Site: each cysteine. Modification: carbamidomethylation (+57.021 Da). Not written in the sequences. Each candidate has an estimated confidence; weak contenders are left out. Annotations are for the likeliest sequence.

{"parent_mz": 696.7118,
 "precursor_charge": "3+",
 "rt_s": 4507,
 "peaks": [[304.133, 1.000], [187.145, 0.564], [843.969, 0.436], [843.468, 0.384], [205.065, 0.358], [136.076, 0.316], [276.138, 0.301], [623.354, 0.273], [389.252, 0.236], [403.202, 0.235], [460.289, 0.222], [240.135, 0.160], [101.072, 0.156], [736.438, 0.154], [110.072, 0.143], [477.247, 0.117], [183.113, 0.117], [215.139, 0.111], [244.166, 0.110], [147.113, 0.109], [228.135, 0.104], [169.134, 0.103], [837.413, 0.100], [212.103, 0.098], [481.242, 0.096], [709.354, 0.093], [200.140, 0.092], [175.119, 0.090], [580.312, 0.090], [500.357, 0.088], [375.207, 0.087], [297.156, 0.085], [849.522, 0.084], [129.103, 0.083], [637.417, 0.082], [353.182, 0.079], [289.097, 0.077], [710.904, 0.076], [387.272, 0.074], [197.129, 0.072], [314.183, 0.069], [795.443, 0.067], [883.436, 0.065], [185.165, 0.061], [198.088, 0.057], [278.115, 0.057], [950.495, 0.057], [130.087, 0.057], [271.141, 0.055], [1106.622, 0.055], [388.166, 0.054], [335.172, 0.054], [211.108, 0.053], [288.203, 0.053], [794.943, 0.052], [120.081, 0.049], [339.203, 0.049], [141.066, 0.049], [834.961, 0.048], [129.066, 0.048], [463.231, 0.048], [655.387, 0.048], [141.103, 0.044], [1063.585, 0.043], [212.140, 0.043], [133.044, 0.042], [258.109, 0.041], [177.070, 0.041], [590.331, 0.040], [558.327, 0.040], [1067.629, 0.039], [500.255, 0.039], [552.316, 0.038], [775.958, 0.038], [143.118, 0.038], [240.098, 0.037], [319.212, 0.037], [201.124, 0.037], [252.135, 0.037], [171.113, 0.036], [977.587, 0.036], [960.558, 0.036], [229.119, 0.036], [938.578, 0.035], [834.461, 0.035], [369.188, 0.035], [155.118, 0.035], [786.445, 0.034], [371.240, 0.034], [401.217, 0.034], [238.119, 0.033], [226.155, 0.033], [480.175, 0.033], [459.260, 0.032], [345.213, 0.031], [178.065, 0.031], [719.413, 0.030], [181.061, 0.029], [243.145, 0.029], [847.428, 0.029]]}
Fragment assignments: 147.113 is y1 +K, 389.252 is y2 +K[+114.0429], 460.289 is y3 +A, 623.354 is y4 +Y, 736.438 is y5 +L, 849.522 is y6 +L, 977.587 is y7 +Q, 1106.622 is y8 +E, 794.943 is y13++, 843.468 is y14++ +P, 205.065 is b2 +M[+15.9949]G, 304.133 is b3 +V, 403.202 is b4 +V, 500.255 is b5 +P, 883.436 is b9, 129.103 is y1-H2O, 130.087 is y1-NH3, 371.240 is y2-H2O, 719.413 is y5-NH3, 960.558 is y7-NH3, 834.461 is y14-H2O++, 834.961 is y14-NH3++, 141.066 is b2-CH4SO, 240.135 is b3-CH4SO, 339.203 is b4-CH4SO, 590.331 is b7-CH4SO, 177.070 is a2, 276.138 is a3, 375.207 is a4, 169.134 is int. VP-CO, 197.129 is int. VP, 200.140 is int. QV-CO, 201.124 is int. VE-CO, 211.108 is int. VE-H2O, 228.135 is int. QV, 229.119 is int. VE, 240.098 is int. EQ-H2O, 252.135 is int. PPG, 258.109 is int. EQ, 314.183 is int. AK[+114.0429], 353.182 is int. PPGT, 477.247 is int. YAK[+114.0429], 481.242 is int. PPGTQ, 580.312 is int. PPGTQV, 101.072 is immonium Q, 136.076 is immonium Y, 795.443 is y13++ M+1, 843.969 is y14++ M+1
Call: M[+15.9949]GVVPPGTQVEQLLYAK[+114.0429]K (0.99)
Molecular formula: C93H154N24O28S
Cleavages seen: 13 of 17
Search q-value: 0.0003
Taxon: Homo sapiens

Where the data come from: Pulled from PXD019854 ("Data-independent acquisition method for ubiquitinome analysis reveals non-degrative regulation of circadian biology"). The sample material stems from Homo sapiens. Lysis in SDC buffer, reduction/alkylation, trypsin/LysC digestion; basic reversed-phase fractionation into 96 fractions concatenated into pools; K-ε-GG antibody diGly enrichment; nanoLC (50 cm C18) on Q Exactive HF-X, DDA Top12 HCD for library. Proteolysis: trypsin. Ions fragmented via HCD.